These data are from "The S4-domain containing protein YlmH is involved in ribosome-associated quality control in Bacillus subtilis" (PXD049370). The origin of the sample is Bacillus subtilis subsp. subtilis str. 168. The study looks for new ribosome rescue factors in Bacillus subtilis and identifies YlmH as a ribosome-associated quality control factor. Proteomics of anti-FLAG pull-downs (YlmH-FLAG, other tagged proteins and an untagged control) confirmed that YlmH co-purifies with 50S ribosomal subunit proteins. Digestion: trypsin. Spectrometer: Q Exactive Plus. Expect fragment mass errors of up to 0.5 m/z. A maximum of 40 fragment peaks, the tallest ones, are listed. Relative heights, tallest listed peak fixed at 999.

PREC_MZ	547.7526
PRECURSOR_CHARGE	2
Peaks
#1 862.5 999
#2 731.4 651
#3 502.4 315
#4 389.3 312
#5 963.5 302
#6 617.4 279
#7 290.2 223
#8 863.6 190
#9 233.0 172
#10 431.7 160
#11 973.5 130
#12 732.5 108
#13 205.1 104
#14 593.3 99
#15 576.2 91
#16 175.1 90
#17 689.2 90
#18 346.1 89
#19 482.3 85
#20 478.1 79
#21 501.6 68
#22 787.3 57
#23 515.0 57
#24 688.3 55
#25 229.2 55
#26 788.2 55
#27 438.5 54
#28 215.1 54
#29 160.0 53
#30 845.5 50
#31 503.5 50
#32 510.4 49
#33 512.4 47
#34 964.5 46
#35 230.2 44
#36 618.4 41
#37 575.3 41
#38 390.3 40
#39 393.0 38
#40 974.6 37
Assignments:
m/z 175.1: y1 +R
m/z 290.2: y2 +D
m/z 389.3: y3 +V
m/z 502.4: y4 +L
m/z 617.4: y5 +D
m/z 731.4: y6 +N
m/z 862.5: y7 +M
m/z 431.7: y7++
m/z 963.5: y8 +T
m/z 482.3: y8++
m/z 233.0: b2 +MT
m/z 593.3: b5 +MND
m/z 845.5: y7-NH3
m/z 215.1: b2-H2O
m/z 346.1: b3-H2O
m/z 575.3: b5-H2O
m/z 576.2: b5-NH3
m/z 688.3: b6-H2O
m/z 787.3: b7-H2O
m/z 205.1: a2
m/z 390.3: y3 M+1
m/z 503.5: y4 M+1
m/z 618.4: y5 M+1
m/z 732.5: y6 M+1
m/z 863.6: y7 M+1
m/z 964.5: y8 M+1
Best hit: MTMNDLVDR (confidence 0.99)
Formula: C43H75N13O16S2 | Calculated mass: 1093.4896 Da | Share of listed intensity explained: 85% | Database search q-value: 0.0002 | Source protein: UvrABC system protein C (uvrC, P14951) | Protein's organism: Bacillus subtilis | Neutral mass: 1093.491 Da | Stretches of unproven order: none